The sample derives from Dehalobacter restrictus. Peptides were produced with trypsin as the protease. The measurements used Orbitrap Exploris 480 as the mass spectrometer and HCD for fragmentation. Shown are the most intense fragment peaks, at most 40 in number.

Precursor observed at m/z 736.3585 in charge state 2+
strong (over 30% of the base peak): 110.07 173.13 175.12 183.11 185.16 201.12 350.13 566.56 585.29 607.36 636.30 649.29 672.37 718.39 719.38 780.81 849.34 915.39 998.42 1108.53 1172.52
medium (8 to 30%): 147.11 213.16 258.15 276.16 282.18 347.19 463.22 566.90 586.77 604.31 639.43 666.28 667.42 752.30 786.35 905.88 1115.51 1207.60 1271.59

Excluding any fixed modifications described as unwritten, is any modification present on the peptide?
Yes. What should be reported: oxidation on M10.

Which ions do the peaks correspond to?
y1 +K = 147.11, y2 +E = 276.16, y5 +PM(ox)E = 649.29, y6 +H = 786.35, y7 +E = 915.39, y9 +SI = 1115.51, y10 +G = 1172.52, y10(2+) = 586.77, y11 +V = 1271.59, y11(2+) = 636.30, b2 +VT = 201.12, y2-18 = 258.15, y5-64 = 585.29, y10-64 = 1108.53, y11-64 = 1207.60, y11-64(2+) = 604.31, b2-18 = 183.11, b3-18 = 282.18, a2 = 173.13, Imm-H = 110.07

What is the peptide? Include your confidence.
1. VTVGSIEHPM(ox)EEK (prob. 0.99)

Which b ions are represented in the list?
b2.

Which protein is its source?
Desulfoferrodoxin (GQ588_04810, A0A857DIH4), residues 62 to 74.